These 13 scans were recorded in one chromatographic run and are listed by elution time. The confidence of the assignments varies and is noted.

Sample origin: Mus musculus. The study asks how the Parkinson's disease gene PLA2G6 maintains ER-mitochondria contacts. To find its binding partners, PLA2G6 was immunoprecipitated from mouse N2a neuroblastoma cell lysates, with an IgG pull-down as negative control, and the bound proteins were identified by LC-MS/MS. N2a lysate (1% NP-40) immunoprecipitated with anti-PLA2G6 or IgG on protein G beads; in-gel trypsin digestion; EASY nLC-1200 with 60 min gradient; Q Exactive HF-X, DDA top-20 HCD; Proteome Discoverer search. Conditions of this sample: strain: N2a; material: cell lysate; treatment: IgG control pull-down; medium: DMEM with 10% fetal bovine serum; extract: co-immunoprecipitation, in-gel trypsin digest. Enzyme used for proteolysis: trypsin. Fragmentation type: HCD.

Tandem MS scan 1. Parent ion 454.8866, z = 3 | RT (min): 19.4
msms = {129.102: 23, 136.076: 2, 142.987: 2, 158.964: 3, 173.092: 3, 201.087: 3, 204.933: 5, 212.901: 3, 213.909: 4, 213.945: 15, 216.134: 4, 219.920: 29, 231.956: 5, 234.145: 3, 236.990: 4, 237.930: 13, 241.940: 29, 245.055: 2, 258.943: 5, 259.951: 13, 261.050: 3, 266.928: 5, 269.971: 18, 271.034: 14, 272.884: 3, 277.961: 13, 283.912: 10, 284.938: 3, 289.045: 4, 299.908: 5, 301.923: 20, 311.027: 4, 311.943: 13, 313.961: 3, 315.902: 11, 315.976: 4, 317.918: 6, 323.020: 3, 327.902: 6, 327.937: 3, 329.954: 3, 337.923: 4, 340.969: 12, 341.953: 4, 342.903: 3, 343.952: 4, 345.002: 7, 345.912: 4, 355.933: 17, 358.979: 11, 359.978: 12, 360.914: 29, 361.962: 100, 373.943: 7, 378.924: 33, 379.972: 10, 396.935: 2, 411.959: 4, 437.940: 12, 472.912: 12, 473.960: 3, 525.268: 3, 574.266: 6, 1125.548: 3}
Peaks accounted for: no ion series assigned
Shortlist: unassigned

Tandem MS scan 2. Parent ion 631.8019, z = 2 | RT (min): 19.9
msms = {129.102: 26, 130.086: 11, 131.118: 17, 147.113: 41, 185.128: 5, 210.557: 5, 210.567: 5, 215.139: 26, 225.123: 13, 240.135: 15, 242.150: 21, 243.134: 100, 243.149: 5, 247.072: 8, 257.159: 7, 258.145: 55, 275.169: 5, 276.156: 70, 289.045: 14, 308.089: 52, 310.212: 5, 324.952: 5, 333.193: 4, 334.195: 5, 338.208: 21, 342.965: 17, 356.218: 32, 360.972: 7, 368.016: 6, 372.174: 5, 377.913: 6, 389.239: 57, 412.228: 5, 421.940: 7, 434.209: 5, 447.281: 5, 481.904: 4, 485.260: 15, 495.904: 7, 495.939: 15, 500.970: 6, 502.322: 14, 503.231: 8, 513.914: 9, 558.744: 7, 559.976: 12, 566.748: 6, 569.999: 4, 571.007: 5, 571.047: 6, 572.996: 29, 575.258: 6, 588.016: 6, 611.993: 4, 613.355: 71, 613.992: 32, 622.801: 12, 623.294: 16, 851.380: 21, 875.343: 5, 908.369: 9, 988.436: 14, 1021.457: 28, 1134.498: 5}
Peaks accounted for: 129.10 y1-H2O; 130.09 y1-NH3; 147.11 y1; 225.12 b2-NH3; 242.15 b2; 257.16 y2-H2O; 258.15 y2-NH3; 275.17 y2; 338.21 b3-NH3; 412.23 y3; 558.74 b9^2; 566.75 y9-NH3^2; 575.26 y9^2; 622.80 precursor-H2O^2; 623.29 precursor-NH3^2; 851.38 b7; 908.37 y7; 988.44 b8; 1021.46 y8
Shortlist:
  LQLEETDHQK, carrying a sodium ion in place of a proton (+21.982 Da) at an undetermined site (90%)
Protein match: Plectin (Plec, Q9QXS1) | Protein's organism: Mus musculus

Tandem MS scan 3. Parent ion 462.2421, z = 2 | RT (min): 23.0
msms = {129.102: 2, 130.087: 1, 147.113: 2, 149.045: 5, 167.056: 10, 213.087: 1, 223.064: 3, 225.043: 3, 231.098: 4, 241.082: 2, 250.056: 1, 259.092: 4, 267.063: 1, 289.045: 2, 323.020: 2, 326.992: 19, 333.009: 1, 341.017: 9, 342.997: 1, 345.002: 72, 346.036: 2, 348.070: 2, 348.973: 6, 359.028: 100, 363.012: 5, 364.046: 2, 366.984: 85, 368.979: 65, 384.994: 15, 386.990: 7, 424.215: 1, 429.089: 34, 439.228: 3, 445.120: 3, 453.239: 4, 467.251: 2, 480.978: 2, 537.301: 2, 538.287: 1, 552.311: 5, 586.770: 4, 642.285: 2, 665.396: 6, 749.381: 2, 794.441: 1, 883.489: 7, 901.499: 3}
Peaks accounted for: no ion series assigned
Shortlist: unidentified

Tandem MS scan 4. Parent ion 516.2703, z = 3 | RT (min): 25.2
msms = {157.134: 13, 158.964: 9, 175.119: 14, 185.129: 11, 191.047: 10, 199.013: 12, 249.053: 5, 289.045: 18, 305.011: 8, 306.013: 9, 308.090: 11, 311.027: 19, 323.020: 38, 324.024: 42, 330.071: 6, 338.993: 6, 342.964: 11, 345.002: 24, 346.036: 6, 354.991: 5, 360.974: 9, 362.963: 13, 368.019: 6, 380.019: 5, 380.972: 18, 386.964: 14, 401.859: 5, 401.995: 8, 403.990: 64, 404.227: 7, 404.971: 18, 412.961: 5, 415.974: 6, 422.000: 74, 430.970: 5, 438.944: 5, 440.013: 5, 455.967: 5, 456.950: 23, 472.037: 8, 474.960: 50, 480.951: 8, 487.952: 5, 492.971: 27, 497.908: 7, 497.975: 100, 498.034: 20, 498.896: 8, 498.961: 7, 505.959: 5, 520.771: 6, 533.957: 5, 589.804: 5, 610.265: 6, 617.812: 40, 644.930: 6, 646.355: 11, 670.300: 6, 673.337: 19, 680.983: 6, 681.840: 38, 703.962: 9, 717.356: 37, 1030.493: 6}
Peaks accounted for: 157.13 a2; 175.12 y1; 185.13 b2; 404.23 y3; 520.77 y9^2; 617.81 y11^2; 681.84 y12^2; 717.36 y13^2; 1030.49 b10
Shortlist:
  LAQGHTTVAELTQR with a sodium ion in place of a proton (+21.982 Da) (unlocalised) (90%)
Protein match: Plectin (Plec, Q9QXS1) | Protein's organism: Mus musculus

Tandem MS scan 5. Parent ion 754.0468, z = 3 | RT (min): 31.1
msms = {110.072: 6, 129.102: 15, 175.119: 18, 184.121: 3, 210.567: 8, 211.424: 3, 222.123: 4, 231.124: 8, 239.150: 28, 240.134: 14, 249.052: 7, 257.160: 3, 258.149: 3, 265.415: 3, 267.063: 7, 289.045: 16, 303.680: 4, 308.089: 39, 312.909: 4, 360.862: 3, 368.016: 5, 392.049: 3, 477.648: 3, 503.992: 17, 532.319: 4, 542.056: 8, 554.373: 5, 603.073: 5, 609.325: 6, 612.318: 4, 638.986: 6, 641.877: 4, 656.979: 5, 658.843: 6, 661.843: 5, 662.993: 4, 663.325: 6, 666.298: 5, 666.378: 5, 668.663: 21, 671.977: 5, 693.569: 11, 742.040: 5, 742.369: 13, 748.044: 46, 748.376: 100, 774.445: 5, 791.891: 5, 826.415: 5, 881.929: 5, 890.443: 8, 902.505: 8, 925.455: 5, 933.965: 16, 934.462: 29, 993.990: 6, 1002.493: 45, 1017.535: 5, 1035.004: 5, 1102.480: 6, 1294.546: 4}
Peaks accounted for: 110.07 imm(H); 175.12 y1; 239.15 b2-H2O; 240.13 b2-NH3; 257.16 b2; 258.15 y4-NH3^2; 532.32 y4; 663.33 b6-NH3; 668.66 y17^3; 748.04 precursor-H2O^3; 748.38 precursor-NH3^3; 774.45 y6; 826.42 y14^2; 881.93 y15-NH3^2; 890.44 y15^2; 902.51 y7; 925.46 y16-NH3^2; 933.97 y16^2; 934.46 y16^2 13C; 993.99 y17-NH3^2; 1002.49 y17^2; 1017.54 y8; 1035.00 b18-NH3^2
Shortlist:
  QKHSQAVEELADQLEQTKR with a sodium ion in place of a proton (+21.982 Da); the site is not settled (90%)
Protein match: Myosin-9 (Myh9, Q8VDD5) | Protein's organism: Mus musculus

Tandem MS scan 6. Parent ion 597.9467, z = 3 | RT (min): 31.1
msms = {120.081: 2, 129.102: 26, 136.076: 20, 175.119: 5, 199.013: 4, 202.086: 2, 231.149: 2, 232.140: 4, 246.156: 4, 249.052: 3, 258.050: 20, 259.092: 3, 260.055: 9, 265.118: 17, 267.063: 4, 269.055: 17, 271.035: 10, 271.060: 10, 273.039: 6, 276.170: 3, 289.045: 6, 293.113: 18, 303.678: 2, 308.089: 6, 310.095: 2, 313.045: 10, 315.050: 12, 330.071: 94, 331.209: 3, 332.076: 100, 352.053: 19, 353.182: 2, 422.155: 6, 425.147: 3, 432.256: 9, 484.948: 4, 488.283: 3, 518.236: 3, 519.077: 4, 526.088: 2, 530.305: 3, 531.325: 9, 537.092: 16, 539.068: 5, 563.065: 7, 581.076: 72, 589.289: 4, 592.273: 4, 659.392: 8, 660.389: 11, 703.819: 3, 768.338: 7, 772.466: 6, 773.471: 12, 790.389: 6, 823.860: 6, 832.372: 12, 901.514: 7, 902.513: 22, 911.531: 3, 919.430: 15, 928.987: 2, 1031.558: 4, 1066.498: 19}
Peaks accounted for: 120.08 b2-H2O^2; 175.12 y1; 246.16 y2; 488.28 y4; 518.24 y8^2; 592.27 precursor-NH3^3; 703.82 y11^2; 768.34 y12^2; 823.86 y13-NH3^2; 832.37 y13^2
Shortlist:
  KQELEEIC[+57.0215]HDLEAR with a sodium ion in place of a proton (+21.982 Da); the site is not settled (40%)

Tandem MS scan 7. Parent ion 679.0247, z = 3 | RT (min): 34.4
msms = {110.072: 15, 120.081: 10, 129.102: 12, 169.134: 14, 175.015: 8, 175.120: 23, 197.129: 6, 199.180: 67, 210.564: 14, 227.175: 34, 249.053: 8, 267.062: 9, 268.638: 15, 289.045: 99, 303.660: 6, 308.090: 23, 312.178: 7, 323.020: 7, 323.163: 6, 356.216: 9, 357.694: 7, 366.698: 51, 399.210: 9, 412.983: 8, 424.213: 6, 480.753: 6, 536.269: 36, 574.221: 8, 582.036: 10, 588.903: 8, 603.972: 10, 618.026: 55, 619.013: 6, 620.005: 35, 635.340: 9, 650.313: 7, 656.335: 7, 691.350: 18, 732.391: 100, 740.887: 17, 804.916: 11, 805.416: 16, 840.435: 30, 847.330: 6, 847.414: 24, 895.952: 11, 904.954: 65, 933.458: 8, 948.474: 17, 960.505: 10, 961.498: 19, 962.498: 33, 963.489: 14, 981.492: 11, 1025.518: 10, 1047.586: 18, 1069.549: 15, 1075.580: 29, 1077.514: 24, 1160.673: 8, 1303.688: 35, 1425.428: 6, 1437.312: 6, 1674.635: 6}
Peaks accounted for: no ion series assigned
Shortlist: not identified

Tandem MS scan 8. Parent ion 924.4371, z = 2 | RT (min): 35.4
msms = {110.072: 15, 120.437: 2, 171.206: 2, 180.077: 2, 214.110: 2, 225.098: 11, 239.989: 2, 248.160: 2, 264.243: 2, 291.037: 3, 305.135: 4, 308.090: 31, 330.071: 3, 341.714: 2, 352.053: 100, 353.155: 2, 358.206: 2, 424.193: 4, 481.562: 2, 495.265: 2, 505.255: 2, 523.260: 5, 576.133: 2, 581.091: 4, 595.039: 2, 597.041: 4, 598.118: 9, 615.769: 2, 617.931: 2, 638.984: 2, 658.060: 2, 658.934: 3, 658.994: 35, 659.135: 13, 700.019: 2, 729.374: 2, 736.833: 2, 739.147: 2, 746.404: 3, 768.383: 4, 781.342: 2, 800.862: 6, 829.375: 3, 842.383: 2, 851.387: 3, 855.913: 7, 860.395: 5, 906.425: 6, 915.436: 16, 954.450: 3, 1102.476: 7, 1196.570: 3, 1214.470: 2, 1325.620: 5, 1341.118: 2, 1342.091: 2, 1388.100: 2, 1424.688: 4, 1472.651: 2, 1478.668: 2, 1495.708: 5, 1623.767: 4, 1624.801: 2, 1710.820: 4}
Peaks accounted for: 110.07 imm(H); 225.10 b2; 248.16 y2; 353.16 b3; 358.21 y3-H2O; 424.19 b4; 495.27 a5; 505.26 y4; 523.26 b5; 615.77 b11^2; 729.37 y6-NH3; 736.83 b13^2; 746.40 y6; 781.34 b7; 800.86 b14^2; 842.38 b15-H2O^2; 851.39 b15^2; 855.91 y15^2; 915.44 precursor-H2O^2; 954.45 y8; 1102.48 b10; 1196.57 y10; 1325.62 y11; 1424.69 y12; 1472.65 b13; 1495.71 y13; 1623.77 y14; 1710.82 y15
Shortlist:
  HSQAVEELADQLEQTK and a sodium ion in place of a proton (+21.982 Da), position not fixed by the fragments (90%)
Protein match: Myosin-9 (Myh9, Q8VDD5) | Protein's organism: Mus musculus

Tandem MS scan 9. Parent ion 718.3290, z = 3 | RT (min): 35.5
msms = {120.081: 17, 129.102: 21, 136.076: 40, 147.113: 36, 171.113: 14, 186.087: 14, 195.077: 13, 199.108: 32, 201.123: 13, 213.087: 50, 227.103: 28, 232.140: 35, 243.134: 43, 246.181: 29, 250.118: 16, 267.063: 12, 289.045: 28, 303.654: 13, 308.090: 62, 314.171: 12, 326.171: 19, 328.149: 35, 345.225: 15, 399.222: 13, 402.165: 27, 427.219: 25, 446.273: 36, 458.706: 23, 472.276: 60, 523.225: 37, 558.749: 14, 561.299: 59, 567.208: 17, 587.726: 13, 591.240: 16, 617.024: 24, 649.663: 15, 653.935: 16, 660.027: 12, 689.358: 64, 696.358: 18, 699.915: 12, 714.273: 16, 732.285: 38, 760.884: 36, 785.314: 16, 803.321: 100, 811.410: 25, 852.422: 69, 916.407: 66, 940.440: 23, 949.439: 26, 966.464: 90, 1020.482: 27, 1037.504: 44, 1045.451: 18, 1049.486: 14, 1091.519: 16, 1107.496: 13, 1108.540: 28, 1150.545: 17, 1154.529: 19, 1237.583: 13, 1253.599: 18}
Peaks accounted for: 136.08 imm(Y); 171.11 VA internal; 186.09 AN internal; 232.14 y2; 243.13 LE internal; 314.17 ALE internal; 345.23 y3; 446.27 y4; 561.30 y5; 689.36 y6; 714.27 b6-H2O; 732.29 b6; 760.88 y14^2; 785.31 b7-H2O; 803.32 b7; 852.42 y7; 916.41 b8; 949.44 y8-NH3; 966.46 y8; 1020.48 y9-NH3; 1037.50 y9; 1045.45 b9; 1091.52 y10-NH3; 1108.54 y10; 1237.58 y11
Shortlist:
  EMEENVALEAANYQDTIGR (75%)

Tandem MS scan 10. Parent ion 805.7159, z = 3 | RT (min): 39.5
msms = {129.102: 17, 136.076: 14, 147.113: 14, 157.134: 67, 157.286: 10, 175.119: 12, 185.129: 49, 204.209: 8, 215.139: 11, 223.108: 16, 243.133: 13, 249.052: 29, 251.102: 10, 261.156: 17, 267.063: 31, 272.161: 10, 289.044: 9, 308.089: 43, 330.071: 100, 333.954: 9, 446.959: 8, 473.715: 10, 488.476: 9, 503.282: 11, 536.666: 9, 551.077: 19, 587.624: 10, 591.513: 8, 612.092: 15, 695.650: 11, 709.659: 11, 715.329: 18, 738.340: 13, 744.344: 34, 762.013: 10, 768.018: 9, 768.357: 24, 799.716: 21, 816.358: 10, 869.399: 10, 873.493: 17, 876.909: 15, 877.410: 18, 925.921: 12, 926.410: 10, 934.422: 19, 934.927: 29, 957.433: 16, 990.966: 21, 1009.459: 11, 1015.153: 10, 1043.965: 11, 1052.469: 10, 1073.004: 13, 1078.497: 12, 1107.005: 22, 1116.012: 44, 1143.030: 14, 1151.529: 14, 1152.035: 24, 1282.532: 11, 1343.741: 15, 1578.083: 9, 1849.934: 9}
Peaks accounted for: 129.10 y1-H2O; 136.08 imm(Y); 147.11 y1; 157.13 a2; 185.13 b2; 261.16 y2; 272.16 b3; 503.28 y4; 715.33 y6-NH3; 744.34 y19^3; 768.02 y20^3; 768.36 y20^3 13C; 799.72 precursor-H2O^3; 934.42 y16^2; 934.93 y16^2 13C; 990.97 y17^2; 1107.01 y19-H2O^2; 1116.01 y19^2; 1151.53 y20^2; 1152.04 y20^2 13C
Shortlist:
  LASYLDKVQALEEANNDLENK + a calcium ion in place of two protons (+37.947 Da) (site open) (40%)

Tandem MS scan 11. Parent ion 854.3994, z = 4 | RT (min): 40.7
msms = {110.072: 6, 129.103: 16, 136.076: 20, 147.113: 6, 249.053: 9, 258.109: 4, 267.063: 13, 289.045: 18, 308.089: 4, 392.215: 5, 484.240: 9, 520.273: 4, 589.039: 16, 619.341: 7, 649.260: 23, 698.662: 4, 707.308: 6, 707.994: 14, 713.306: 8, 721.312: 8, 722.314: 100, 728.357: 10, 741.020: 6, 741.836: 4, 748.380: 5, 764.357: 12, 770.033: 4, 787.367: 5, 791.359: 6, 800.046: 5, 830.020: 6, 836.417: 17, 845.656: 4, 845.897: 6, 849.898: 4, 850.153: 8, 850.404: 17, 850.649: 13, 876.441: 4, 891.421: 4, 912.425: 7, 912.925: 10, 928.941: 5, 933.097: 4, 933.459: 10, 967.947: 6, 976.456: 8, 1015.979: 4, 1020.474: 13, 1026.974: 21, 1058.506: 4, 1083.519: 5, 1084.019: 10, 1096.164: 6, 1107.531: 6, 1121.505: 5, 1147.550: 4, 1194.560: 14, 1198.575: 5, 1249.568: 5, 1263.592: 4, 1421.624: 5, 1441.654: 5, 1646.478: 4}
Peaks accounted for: 110.07 imm(H); 129.10 y1-H2O; 136.08 imm(Y); 147.11 y1; 392.22 y4; 520.27 y5; 619.34 y6; 707.99 b17^3; 728.36 b6; 741.02 b18^3; 748.38 y7; 770.03 b19^3; 791.36 y15^2; 849.90 precursor-H2O^4; 850.15 precursor-NH3^4; 850.40 precursor-NH3^4 13C; 850.65 precursor-NH3^4 13C2; 876.44 y8; 891.42 b7; 912.43 y17^2; 912.93 y17^2 13C; 933.46 y9; 967.95 y18-NH3^2; 976.46 y18^2; 1020.47 b8; 1026.97 y19^2; 1083.52 y20^2; 1084.02 y20^2 13C; 1096.16 y29^3; 1107.53 y11; 1121.51 b9; 1147.55 y21^2; 1194.56 y12; 1249.57 b10
Shortlist:
  KDIENQYETQITQIEHEVSSSGQEVQSSAK with a sodium ion in place of a proton (+21.982 Da) (unlocalised) (90%)
Protein match: Keratin, type I cytoskeletal 9 (KRT9, P35527) | Protein's organism: Homo sapiens

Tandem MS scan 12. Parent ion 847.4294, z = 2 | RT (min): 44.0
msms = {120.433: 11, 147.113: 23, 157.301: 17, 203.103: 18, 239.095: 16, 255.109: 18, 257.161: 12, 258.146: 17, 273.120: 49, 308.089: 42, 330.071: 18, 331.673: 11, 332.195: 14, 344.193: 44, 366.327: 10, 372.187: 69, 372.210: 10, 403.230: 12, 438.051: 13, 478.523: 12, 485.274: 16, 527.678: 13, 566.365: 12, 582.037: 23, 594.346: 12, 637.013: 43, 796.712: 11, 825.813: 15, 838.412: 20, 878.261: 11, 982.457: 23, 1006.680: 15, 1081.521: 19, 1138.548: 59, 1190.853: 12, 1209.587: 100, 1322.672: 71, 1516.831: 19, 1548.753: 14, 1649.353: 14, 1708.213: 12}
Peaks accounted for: 147.11 y1; 255.11 b3-H2O; 257.16 y2-H2O; 258.15 y2-NH3; 273.12 b3; 332.20 y3; 344.19 a4; 372.19 b4; 403.23 y4; 485.27 b5; 982.46 y8; 1081.52 y9; 1138.55 y10; 1209.59 y11; 1322.67 y12
Shortlist:
  GTNVIAGVWLEEAGQK with a sodium ion in place of a proton (+21.982 Da) (unlocalised) (90%)
Protein match: Plectin (Plec, Q9QXS1) | Protein's organism: Mus musculus

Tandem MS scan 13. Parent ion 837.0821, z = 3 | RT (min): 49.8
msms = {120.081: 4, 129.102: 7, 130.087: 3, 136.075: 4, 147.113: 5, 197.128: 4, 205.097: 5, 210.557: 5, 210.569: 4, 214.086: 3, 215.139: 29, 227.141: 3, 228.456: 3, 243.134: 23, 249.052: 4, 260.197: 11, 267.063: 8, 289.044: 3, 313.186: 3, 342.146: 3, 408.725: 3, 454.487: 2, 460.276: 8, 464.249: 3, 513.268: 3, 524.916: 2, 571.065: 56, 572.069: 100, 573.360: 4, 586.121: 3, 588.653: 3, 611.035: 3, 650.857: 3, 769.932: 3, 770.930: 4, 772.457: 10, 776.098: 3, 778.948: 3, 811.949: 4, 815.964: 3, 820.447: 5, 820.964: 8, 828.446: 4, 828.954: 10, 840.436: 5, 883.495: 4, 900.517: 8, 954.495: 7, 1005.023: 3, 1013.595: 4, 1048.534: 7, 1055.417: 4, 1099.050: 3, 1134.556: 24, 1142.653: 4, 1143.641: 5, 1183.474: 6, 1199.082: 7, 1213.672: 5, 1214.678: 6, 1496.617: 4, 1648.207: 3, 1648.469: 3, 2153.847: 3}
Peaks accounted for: 129.10 y1-H2O; 130.09 y1-NH3; 147.11 y1; 215.14 a2; 243.13 b2; 260.20 y2; 313.19 QIA internal; 460.28 y4; 573.36 y5; 772.46 y7; 828.95 y15^2; 883.50 y8-NH3; 900.52 y8; 1013.60 y9; 1055.42 b10; 1142.65 y10; 1183.47 b11; 1213.67 y11; 1214.68 y11 13C; 1496.62 b14
Shortlist:
  LEGDSTDLSDQIAELQAQIAELK, carrying a sodium ion in place of a proton (+21.982 Da) at an undetermined site (90%)
Protein match: Myosin-9 (Myh9, Q8VDD5) | Protein's organism: Mus musculus